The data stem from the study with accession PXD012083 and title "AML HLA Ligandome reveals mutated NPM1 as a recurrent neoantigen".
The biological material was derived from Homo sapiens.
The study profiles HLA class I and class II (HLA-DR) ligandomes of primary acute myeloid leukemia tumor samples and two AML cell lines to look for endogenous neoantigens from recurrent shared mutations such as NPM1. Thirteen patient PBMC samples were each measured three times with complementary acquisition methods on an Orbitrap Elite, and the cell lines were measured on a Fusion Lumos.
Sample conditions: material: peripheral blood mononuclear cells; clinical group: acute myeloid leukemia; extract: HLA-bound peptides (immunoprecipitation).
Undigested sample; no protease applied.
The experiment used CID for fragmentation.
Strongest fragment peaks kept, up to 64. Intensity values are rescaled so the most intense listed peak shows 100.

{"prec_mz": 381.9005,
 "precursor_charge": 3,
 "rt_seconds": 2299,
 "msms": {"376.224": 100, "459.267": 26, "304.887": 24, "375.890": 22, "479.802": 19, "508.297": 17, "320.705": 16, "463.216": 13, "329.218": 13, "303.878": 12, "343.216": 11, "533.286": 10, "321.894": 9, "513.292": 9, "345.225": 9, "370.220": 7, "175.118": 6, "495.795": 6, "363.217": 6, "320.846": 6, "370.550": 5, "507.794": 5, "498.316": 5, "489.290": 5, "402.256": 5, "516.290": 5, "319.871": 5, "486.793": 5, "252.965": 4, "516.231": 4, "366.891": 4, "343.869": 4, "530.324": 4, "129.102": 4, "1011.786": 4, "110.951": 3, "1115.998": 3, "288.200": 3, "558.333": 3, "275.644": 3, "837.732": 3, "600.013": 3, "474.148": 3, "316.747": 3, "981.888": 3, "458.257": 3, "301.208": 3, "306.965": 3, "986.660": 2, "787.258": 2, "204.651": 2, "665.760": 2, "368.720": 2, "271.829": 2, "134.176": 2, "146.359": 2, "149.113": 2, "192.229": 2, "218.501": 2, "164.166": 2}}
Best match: KTKDIVNGLR, probability 0.99
Modified residues: none
Molecular formula: C49H90N16O15
Mass error: +2.2 ppm
Intensity explained: 42%
Bond coverage: 6 of 9
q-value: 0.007
Protein match: F-actin-capping protein subunit beta (CAPZB, P47756)
Stretches of unproven order: T2-I5
Peak assignments:
376.224: p-17^3
459.267: y4
375.890: p-18^3
508.297: y9^2
343.216: b6^2
345.225: y3
175.118: y1
288.200: y2
558.333: y5
458.257: TKDI internal